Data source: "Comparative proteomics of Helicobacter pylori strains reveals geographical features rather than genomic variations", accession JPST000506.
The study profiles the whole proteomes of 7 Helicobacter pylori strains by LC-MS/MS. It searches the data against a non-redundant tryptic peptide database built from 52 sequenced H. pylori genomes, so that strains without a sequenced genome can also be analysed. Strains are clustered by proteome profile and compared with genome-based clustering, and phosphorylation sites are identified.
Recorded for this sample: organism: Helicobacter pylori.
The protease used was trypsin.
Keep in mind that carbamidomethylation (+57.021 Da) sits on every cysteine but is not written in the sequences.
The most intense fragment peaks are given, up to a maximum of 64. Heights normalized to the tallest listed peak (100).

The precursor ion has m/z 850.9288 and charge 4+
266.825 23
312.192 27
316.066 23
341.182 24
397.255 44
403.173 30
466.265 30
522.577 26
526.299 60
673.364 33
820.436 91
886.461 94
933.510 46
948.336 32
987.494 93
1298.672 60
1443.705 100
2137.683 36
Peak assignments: 397.26 -> y(3), 526.30 -> y(4), 673.36 -> y(5), 820.44 -> y(6), 933.51 -> y(7), 1443.71 -> y(11), 886.46 -> b(8), 987.49 -> b(9), 1298.67 -> b(12), 312.19 -> TPL internal
Possible peptides:
#1 KQGVLNMDTPLTTAETASVFSEM[Oxidation]LFFEHLK - 90%
PTMs: oxidation on M23; Formula: C152H238N36O48S2; Monoisotopic mass: 3399.6731 Da; Precursor error: +3.8 ppm; Intensity explained: 74%; Observed mass: 3399.686 Da; Order not fixed by the main ion series: K1-D8, P10-T12, T13-V19, F20-M23, H28-K30